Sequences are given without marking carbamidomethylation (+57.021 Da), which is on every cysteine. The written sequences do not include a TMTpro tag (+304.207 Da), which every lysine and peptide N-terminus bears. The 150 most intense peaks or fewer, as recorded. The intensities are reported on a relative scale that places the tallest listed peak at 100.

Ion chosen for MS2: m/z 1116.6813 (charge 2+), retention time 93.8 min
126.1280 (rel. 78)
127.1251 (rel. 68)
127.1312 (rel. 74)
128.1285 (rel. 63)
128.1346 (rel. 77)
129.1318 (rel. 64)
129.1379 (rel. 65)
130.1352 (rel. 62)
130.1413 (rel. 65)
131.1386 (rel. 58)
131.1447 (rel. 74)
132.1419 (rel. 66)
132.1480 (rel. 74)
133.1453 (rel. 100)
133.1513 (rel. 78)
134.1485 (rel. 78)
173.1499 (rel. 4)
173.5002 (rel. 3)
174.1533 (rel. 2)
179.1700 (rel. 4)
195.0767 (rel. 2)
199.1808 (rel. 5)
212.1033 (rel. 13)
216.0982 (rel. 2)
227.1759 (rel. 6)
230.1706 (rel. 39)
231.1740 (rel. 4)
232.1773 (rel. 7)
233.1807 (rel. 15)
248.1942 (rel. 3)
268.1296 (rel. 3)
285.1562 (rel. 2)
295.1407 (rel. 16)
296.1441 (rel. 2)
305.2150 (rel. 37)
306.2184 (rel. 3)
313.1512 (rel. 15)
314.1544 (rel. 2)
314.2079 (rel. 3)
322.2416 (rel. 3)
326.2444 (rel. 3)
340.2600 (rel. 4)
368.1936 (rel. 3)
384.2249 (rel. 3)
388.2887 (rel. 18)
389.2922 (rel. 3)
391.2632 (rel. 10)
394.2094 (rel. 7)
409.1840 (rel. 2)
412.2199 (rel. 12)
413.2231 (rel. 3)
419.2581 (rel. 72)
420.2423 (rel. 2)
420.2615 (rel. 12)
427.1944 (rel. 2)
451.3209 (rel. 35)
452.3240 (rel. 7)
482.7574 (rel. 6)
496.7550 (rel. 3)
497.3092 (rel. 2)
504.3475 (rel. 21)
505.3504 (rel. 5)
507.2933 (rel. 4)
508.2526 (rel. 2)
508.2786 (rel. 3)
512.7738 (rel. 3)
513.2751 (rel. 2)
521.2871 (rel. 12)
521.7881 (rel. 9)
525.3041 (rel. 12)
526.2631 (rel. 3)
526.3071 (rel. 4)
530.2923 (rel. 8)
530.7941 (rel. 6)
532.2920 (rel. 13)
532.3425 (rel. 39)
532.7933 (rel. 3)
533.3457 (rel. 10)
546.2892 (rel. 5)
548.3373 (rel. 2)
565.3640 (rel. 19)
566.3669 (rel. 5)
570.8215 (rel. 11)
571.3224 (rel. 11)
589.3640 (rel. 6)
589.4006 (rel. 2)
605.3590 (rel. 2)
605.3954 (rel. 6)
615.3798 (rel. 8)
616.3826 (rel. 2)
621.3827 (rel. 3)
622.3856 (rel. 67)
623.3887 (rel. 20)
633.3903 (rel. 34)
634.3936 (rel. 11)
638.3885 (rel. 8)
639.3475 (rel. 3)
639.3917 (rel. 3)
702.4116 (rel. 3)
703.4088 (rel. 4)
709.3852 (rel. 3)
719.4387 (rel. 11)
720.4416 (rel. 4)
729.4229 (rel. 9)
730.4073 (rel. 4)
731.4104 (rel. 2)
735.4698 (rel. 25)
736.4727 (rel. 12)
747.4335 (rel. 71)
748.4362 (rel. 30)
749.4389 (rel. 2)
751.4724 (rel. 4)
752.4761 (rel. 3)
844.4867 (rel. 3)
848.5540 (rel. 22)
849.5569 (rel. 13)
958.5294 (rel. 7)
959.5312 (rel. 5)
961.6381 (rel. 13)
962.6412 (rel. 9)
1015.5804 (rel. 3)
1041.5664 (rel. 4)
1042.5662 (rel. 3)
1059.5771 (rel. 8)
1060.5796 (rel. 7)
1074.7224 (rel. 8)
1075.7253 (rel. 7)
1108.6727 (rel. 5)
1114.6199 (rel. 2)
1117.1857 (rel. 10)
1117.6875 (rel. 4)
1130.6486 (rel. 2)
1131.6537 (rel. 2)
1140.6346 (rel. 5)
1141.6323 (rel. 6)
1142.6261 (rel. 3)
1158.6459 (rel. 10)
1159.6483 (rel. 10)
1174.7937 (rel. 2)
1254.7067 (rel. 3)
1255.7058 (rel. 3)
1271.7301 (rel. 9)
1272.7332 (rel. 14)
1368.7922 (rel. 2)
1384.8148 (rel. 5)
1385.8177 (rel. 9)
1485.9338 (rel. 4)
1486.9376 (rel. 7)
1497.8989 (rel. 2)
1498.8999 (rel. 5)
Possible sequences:
- NLTNPNTVIILIGNK [0.99]
Calculated mass: 2231.3498 Da
Mass error: -0.8 ppm
Share of listed intensity explained: 87%
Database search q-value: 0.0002
Source protein: Ras-related protein Rab-14 (Rab14, P61107)
Observed mass: 2231.348 Da
Peaks accounted for: y1 451.3209, y2 565.3640, y3 622.3856, y4 735.4698, y5 848.5540, y6 961.6381, y7 1074.7224, y11 1485.9338, b1 419.2581, b2 532.3425, b3 633.3903, b4 747.4335, b5 844.4867, b6 958.5294, b7 1059.5771, b8 1158.6459, b9 1271.7301, b10 1384.8148, b11 1497.8989, y2-NH3 548.3373, y3-NH3 605.3590, b3-H2O 615.3798, b4-H2O 729.4229, b4-NH3 730.4073, b7-H2O 1041.5664, b8-H2O 1140.6346, b9-NH3 1254.7067, a1 391.2632, a2 504.3475, a3 605.3954, a4 719.4387, a8 1130.6486, int. II-CO 199.1808, int. NP 212.1033, int. TN 216.0982, int. II 227.1759, int. IGN 285.1562, int. TNP-H2O 295.1407, int. TNP 313.1512, int. TVI 314.2079, int. VII 326.2444, int. IIL 340.2600, int. PNTV 412.2199, int. TNPN 427.1944, int. PNTVI 525.3041, int. PNTVII 638.3885, whole tag 305.2150, reporter ion 126.1280, reporter ion 127.1251, reporter ion 127.1312, reporter ion 128.1285, reporter ion 128.1346, reporter ion 129.1318, reporter ion 129.1379, reporter ion 130.1352, reporter ion 130.1413, reporter ion 131.1386, reporter ion 131.1447, reporter ion 132.1419, reporter ion 132.1480, reporter ion 133.1453, reporter ion 133.1513, reporter ion 134.1485, int. TNP-H2O M+1 296.1441, whole tag M+1 306.2184, int. TNP M+1 314.1544, int. PNTV M+1 413.2231, b1 M+1 420.2615, y1 M+1 452.3240, a2 M+1 505.3504, int. PNTVI M+1 526.3071, b2 M+1 533.3457, y2 M+1 566.3669, b3-H2O M+1 616.3826, y3 M+1 623.3887, b3 M+1 634.3936, int. PNTVII M+1 639.3917, a4 M+1 720.4416, b4-NH3 M+1 731.4104, y4 M+1 736.4727, b4 M+1 748.4362, b4 M+2 749.4389, y5 M+1 849.5569, b6 M+1 959.5312, y6 M+1 962.6412, b7-H2O M+1 1042.5662, b7 M+1 1060.5796, y7 M+1 1075.7253, a8 M+1 1131.6537, b8-H2O M+1 1141.6323, b8-H2O M+2 1142.6261, b8 M+1 1159.6483, b9-NH3 M+1 1255.7058, b9 M+1 1272.7332, b10 M+1 1385.8177

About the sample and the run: Species: Rattus norvegicus. Sample conditions: material: whole brain. Digestion enzyme: trypsin. Fragmentation: HCD; instrument: Orbitrap Fusion.